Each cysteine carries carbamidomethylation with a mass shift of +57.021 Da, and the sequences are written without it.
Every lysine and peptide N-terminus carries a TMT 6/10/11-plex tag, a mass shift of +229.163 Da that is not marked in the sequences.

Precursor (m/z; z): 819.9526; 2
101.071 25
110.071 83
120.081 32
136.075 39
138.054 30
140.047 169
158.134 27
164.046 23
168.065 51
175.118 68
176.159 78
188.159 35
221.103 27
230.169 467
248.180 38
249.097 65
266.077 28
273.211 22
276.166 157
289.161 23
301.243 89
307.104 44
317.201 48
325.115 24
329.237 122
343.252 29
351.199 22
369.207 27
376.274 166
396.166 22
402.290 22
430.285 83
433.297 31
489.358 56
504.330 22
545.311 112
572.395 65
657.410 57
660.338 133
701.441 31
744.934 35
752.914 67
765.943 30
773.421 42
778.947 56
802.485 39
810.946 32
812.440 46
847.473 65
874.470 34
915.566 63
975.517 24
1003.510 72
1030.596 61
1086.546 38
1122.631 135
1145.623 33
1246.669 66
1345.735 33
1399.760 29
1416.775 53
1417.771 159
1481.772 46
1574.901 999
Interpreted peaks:
230.17  whole tag
376.27  y1+
660.34  b4+
329.24  b1+
545.31  b3+
301.24  a1+
430.29  b2+
1003.51  b7+
1246.67  y9-CH4SO+
572.40  y3-CH4SO+
915.57  y6-CH4SO+
1030.60  y7-CH4SO+
489.36  y2+
773.42  b5+
802.49  y5-CH4SO+
1086.55  b8-CH4SO+
874.47  b6+
1145.62  y8-CH4SO+
810.95  precursor-H2O++
701.44  y4-CH4SO+
975.52  a7+
402.29  a2+
Best hit: VTDDLTEM[Oxidation]LK
P(correct): 99%
Theoretical neutral mass: 1637.8952 Da
Error: -2.8 ppm
Explained intensity: 37%
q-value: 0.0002
From protein: Elongation factor 1-delta (NEMVEDRAFT_v1g219557, A7SYL3)
Species: Nematostella vectensis

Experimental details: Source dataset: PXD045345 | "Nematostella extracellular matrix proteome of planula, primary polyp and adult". Material from Nematostella vectensis was analysed. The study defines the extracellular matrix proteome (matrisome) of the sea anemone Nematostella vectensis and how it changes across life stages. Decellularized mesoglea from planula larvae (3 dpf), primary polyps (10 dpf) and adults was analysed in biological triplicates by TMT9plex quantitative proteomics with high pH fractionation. Sample conditions: material: decellularized mesoglea (extracellular matrix). Digestion was done with trypsin. The measurements were made on Q Exactive.